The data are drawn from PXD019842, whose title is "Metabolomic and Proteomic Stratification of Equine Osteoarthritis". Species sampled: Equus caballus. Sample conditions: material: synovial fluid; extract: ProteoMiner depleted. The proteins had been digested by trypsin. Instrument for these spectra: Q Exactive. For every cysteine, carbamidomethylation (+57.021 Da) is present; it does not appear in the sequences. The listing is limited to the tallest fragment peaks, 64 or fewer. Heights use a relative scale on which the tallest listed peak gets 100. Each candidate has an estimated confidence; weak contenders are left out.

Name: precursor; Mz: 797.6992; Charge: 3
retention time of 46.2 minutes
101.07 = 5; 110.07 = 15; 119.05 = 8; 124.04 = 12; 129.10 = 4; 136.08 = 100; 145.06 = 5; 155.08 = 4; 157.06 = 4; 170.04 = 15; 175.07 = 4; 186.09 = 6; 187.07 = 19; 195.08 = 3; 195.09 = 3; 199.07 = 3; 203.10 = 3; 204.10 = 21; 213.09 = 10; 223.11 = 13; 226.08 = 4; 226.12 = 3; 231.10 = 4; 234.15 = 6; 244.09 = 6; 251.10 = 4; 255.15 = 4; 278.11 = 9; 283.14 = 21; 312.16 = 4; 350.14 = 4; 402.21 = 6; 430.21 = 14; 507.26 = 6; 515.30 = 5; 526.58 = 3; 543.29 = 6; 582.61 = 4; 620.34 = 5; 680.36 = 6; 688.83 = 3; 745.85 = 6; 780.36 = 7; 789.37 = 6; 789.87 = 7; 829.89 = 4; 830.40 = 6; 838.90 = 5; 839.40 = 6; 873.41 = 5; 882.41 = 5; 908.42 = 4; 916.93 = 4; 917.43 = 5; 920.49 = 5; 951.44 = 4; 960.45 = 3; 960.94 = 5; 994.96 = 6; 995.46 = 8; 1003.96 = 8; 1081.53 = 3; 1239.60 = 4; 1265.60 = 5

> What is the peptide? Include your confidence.
1. PGQFIHTNWTGHGGSVSSSSYNA, 0.99

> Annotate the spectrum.
101.07 imm Q; 110.07 imm H; 136.08 imm Y; 145.06 int. GS; 155.08 b2; 157.06 int. SS-H2O; 175.07 int. SS; 186.09 y2-H2O; 187.07 y2-NH3; 195.09 int. GH; 204.10 y2; 223.11 int. SY-CO; 251.10 int. SY; 255.15 a3; 278.11 int. YN; 283.14 b3; 350.14 y3-NH3; 402.21 a4; 430.21 b4; 515.30 a5; 543.29 b5; 680.36 b6; 688.83 b12^2+; 745.85 b14^2+; 780.36 b15-H2O^2+; 789.37 b15^2+; 789.87 b15^2+ 13C; 829.89 b16-H2O^2+; 830.40 b16-NH3^2+; 838.90 b16^2+; 839.40 b16^2+ 13C; 873.41 b17-H2O^2+; 882.41 b17^2+; 916.93 b18-H2O^2+; 917.43 b18-NH3^2+; 960.45 b19-H2O^2+; 960.94 b19-NH3^2+; 1003.96 b20-H2O^2+; 1081.53 b9; 1239.60 b11

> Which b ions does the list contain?
b2, b3, b4, b5, b6, b9, b11, b12, b14, b15, b16 and b17.

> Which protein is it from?
6-phosphogluconate dehydrogenase, decarboxylating (PGD, A0A9L0TPP8), residues 518 to 540; it is shared, with other genes numbering 1.

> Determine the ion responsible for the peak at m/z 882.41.
What appears at m/z 882.41 is b17^2+, namely the first 17 residues (PGQFIHTNWTGHGGSVS), charge 2+.

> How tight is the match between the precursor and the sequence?
Compared with the calculated m/z (797.6965), the error amounts to +3.4 ppm.